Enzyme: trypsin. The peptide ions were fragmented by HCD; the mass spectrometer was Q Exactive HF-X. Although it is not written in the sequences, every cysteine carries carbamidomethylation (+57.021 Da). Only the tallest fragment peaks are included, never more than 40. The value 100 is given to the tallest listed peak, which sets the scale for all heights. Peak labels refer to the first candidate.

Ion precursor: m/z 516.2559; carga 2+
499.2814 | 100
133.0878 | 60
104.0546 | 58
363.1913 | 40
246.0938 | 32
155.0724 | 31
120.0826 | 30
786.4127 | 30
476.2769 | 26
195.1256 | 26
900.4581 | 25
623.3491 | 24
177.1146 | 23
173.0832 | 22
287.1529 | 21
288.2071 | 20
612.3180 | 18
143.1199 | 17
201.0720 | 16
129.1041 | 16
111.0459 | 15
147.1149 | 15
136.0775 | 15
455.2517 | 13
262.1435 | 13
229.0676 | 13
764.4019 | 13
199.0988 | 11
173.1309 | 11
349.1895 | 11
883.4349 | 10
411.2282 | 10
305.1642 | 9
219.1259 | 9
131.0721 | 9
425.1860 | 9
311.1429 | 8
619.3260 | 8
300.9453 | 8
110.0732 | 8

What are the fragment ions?
104.0546 [immonium M], 363.1913 [y3], 246.0938 [b2], 120.0826 [immonium F], 786.4127 [y6], 476.2769 [y4], 900.4581 [y7], 623.3491 [y5], 129.1041 [y1-H2O], 147.1149 [y1], 136.0775 [immonium Y], 262.1435 [y2], 229.0676 [b2-NH3], 883.4349 [y7-NH3], 425.1860 [internal NYF]

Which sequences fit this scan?
MNYFITDK (confidence 99%)

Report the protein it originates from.
Phospholipase (RAK27_09735, A0AAW9K397, Carnobacterium maltaromaticum), residues 1 to 8.

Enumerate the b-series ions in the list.
b2.